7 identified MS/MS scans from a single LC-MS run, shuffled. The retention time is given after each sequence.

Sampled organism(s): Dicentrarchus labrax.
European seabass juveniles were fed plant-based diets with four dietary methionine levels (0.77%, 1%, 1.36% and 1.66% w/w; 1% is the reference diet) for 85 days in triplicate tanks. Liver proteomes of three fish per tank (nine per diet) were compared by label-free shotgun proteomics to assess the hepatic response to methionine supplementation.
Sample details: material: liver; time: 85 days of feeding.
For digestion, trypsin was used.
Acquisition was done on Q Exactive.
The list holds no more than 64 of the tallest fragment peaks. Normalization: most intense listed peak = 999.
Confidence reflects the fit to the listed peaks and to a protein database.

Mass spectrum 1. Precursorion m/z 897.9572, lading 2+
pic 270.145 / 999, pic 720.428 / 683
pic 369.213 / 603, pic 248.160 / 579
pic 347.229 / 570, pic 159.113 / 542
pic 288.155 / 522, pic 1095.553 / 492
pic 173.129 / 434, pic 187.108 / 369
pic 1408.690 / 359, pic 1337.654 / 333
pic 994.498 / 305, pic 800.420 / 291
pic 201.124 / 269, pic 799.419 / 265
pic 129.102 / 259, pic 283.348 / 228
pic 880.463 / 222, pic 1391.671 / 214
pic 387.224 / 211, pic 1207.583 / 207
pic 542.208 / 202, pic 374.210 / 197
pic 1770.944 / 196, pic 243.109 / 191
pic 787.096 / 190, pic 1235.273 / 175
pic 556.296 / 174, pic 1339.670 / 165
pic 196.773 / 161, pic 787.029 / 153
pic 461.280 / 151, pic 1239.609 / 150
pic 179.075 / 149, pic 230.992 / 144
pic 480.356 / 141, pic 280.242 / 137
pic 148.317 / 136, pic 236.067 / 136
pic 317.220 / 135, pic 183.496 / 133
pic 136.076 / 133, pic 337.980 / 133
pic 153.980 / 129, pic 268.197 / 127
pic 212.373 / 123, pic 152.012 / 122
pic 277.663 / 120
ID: SVTVANQTNC[+57.0215]PLYVTK
Probability: 0.99
What each peak is:
y1-H2O+	129.102
Imm-Y	136.076
a2+	159.113
VT-CO internal	173.129
b2+	187.108
VT internal	201.124
NQ internal	243.109
y2+	248.160
b3-H2O+	270.145
b3+	288.155
y3+	347.229
b4-H2O+	369.213
PLY internal	374.210
b4+	387.224
y6+	720.428
y7+	880.463
y8+	994.498
y9+	1095.553
y11+	1337.654
y12-NH3+	1391.671
y12+	1408.690
Recorded at 57.6 min

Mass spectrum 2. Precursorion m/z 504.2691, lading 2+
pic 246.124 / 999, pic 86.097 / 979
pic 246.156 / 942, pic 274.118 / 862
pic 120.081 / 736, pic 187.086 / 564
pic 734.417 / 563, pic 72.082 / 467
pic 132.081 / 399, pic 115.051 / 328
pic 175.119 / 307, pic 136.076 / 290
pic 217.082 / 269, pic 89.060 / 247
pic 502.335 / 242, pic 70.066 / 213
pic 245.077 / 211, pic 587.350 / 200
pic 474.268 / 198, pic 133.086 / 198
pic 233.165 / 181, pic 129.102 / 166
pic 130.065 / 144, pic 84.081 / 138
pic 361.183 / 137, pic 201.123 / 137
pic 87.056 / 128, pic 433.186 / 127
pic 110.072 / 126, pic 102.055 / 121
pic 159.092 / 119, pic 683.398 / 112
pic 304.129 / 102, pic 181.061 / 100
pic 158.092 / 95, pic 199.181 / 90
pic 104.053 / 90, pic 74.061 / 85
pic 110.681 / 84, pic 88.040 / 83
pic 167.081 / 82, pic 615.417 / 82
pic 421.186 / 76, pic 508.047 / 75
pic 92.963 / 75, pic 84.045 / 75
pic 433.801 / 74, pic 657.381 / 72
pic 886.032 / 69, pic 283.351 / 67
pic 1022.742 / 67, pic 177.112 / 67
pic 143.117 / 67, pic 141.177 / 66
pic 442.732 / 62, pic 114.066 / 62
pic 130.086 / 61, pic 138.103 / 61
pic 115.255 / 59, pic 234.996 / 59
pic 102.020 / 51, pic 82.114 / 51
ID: SWFLIDAR
Probability: 0.99
What each peak is:
Imm-L/I	86.097
Imm-D	88.040
Imm-F	120.081
y1-NH3+	158.092
Imm-W	159.092
y1+	175.119
a2+	246.124
y2+	246.156
b2+	274.118
y3+	361.183
b3+	421.186
y4+	474.268
y5+	587.350
y6+	734.417
Recorded at 112.5 min

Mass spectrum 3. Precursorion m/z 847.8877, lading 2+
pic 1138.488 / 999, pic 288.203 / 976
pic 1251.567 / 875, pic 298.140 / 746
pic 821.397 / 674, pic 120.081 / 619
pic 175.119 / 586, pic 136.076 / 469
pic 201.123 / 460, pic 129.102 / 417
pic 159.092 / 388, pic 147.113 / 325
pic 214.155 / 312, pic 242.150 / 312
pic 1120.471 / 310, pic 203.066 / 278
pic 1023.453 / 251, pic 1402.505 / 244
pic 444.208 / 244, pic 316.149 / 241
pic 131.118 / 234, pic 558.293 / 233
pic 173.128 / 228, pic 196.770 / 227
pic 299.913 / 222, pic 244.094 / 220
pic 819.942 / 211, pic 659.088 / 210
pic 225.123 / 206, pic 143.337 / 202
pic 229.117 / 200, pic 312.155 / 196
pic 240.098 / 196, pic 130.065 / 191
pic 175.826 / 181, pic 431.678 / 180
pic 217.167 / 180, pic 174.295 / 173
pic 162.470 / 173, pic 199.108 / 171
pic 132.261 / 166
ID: DSLQIDSDWTMDIR
Probability: 0.99
What each peak is:
Imm-W	159.092
SL-CO internal	173.128
y1+	175.119
SL internal	201.123
b2+	203.066
LQ-CO internal	214.155
ID internal	229.117
LQ internal	242.150
y2+	288.203
b3-H2O+	298.140
b3+	316.149
b4+	444.208
y6+	821.397
y8+	1023.453
y9-H2O+	1120.471
y9+	1138.488
y10+	1251.567
Recorded at 134.5 min

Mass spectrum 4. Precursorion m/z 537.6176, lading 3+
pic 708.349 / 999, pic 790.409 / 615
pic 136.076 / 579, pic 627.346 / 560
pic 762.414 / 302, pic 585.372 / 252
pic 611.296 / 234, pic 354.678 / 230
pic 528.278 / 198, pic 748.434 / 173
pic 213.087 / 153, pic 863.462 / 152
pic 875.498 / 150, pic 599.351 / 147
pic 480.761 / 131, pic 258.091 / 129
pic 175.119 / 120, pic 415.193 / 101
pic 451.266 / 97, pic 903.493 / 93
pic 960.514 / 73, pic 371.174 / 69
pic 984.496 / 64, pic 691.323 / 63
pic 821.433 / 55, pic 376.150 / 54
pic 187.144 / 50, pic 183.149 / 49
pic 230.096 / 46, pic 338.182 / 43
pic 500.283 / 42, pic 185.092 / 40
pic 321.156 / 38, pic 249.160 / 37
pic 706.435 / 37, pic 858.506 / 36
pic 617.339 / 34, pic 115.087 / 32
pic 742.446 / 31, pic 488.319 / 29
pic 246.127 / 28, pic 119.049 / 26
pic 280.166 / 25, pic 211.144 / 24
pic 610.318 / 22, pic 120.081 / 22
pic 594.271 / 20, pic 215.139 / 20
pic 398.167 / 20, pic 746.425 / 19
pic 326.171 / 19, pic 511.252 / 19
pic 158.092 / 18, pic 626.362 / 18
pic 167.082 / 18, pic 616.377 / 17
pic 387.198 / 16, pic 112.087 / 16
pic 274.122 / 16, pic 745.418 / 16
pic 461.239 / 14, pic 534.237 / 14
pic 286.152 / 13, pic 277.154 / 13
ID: REEIVYLPC[+57.0215]IYR
Probability: 0.99
What each peak is:
Imm-R-NH3	112.087
Imm-Y	136.076
y1-NH3+	158.092
y1+	175.119
LP-CO internal	183.149
LP internal	211.144
PC[+57.0215]-CO internal	230.096
C[+57.0215]I-CO internal	246.127
YL-CO internal	249.160
PC[+57.0215] internal	258.091
C[+57.0215]I internal	274.122
YL internal	277.154
b2+	286.152
y2-NH3+	321.156
y2+	338.182
y5++	354.678
LPC[+57.0215] internal	371.174
a3+	387.198
b3-NH3+	398.167
b3+	415.193
y3+	451.266
a4+	500.283
b4-NH3+	511.252
b4+	528.278
YLPC[+57.0215] internal	534.237
y4-NH3+	594.271
a5+	599.351
b5-NH3+	610.318
y4+	611.296
b5+	627.346
y5-NH3+	691.323
y5+	708.349
a6+	762.414
b6+	790.409
y6+	821.433
a7+	875.498
b7+	903.493
y7+	984.496
Recorded at 88.9 min

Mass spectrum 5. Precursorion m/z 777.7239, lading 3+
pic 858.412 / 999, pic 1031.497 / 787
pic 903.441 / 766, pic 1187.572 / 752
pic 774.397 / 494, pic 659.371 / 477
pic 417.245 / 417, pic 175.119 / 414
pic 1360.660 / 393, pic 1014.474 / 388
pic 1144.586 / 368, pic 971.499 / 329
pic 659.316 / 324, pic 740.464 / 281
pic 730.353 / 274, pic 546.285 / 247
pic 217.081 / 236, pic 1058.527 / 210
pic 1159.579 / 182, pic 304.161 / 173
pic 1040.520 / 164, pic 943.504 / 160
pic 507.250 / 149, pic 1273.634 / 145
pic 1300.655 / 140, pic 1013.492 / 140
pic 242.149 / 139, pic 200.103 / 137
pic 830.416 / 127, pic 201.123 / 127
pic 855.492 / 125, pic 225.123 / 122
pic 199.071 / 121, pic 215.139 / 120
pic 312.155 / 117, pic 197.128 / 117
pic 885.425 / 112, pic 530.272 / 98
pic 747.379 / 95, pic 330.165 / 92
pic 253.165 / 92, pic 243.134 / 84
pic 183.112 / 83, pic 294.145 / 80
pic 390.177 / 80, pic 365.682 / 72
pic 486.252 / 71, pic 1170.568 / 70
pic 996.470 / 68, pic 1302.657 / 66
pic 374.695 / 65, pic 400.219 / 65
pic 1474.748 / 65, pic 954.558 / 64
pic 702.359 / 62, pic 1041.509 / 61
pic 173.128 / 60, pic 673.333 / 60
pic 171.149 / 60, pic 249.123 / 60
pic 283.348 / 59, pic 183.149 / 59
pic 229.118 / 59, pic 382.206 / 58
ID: IREMEAQLSELQEDLELER
Probability: 0.99
What each peak is:
LS-CO internal	173.128
y1+	175.119
LS-H2O internal	183.112
SE-H2O internal	199.071
AQ internal	200.103
LS internal	201.123
EL-CO internal	215.139
SE internal	217.081
EL-H2O internal	225.123
DL internal	229.118
QL internal	242.149
EL internal	243.134
b2-NH3+	253.165
y2+	304.161
b5++	330.165
b6++	365.682
b3-NH3+	382.206
y3-NH3+	400.219
y3+	417.245
b8++	486.252
y8-H2O++	507.250
b4+	530.272
y4+	546.285
b5+	659.316
y5+	659.371
a6+	702.359
b6+	730.353
y6+	774.397
a7+	830.416
b7+	858.412
y7-H2O+	885.425
y7+	903.441
a8+	943.504
b8+	971.499
y8-H2O+	1013.492
y8-NH3+	1014.474
y8+	1031.497
b9-H2O+	1040.520
b9-NH3+	1041.509
b9+	1058.527
y9+	1144.586
a10+	1159.579
b10+	1187.572
y10+	1273.634
b11+	1300.655
y11+	1360.660
Recorded at 117.0 min

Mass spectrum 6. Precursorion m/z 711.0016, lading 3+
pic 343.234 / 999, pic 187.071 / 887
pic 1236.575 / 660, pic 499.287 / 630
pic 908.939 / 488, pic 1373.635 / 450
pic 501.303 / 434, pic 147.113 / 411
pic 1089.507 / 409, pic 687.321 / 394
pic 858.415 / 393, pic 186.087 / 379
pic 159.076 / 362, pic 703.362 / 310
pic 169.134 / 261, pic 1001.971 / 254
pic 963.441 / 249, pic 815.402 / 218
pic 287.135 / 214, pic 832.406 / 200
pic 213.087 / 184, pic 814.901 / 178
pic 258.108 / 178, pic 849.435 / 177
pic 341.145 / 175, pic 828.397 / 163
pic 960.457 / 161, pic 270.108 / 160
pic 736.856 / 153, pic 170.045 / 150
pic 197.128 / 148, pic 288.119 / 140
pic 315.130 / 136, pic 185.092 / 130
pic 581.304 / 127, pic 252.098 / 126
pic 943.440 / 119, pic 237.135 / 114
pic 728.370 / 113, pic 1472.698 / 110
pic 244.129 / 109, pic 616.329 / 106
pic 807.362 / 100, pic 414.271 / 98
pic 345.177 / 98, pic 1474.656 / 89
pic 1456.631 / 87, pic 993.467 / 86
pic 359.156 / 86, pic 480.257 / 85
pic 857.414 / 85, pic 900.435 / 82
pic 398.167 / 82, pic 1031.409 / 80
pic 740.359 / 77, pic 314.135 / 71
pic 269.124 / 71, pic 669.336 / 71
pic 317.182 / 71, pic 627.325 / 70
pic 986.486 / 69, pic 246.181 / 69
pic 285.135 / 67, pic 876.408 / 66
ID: GAGETSGVVHFEQESDSAPVK
Probability: 0.99
What each peak is:
y1+	147.113
SA internal	159.076
PV-CO internal	169.134
b3+	186.087
PV internal	197.128
VH internal	237.135
SGV internal	244.129
y2+	246.181
GET-H2O internal	270.108
HF internal	285.135
a4+	287.135
GET internal	288.119
b4+	315.130
y3+	343.234
TSGV internal	345.177
b5-H2O+	398.167
y4+	414.271
y5+	501.303
y6+	616.329
y12++	687.321
y7+	703.362
y13++	736.856
b9-H2O+	740.359
y15++	814.901
y15++ M+1	815.402
y8+	832.406
y16++	858.415
y17++	908.939
y9-NH3+	943.440
y9+	960.457
y19++	1001.971
y10+	1089.507
y11+	1236.575
y12+	1373.635
y13+	1472.698
Probable second peptide in the scan: GEATVSFDDPPSAK [z=2] - b2+ 187.071, b3+ 258.108, b4+ 359.156, y5+ 499.287, y8+ 876.408, y9+ 963.441
Recorded at 49.7 min

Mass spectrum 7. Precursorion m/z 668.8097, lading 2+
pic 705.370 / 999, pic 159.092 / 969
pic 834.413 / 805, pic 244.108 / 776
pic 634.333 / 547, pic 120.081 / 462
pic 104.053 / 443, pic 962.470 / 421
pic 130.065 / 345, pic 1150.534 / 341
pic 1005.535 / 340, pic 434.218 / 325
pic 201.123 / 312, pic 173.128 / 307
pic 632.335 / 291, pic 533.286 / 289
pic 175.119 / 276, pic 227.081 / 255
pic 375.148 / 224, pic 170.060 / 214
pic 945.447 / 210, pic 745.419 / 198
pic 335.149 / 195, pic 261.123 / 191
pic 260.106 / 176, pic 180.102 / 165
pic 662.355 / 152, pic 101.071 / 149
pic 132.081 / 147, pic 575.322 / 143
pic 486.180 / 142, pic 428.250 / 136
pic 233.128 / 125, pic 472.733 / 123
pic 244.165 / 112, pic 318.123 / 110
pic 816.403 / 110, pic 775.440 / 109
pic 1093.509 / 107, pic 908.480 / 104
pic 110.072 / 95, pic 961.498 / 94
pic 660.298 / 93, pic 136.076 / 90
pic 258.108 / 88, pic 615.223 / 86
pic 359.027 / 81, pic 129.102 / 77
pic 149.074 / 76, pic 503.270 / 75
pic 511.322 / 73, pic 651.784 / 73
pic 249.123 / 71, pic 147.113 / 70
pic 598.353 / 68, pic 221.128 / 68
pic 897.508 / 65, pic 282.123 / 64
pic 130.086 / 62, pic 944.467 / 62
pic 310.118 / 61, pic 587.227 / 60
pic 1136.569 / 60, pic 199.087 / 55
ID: WGMQEATVVC[+57.0215]R
Probability: 0.99
What each peak is:
Imm-Q	101.071
Imm-M	104.053
Imm-W	159.092
TV-CO internal	173.128
y1+	175.119
TV internal	201.123
b2+	244.108
QE internal	258.108
MQ internal	260.106
y2-NH3+	318.123
y2+	335.149
b3+	375.148
y3+	434.218
y8-H2O++	472.733
b4-NH3+	486.180
y4+	533.286
b5-NH3+	615.223
y5+	634.333
parent-NH3++	660.298
y6+	705.370
y7-H2O+	816.403
y7+	834.413
y8-H2O+	944.467
y8-NH3+	945.447
y8+	962.470
y9+	1093.509
y10+	1150.534
Recorded at 67.4 min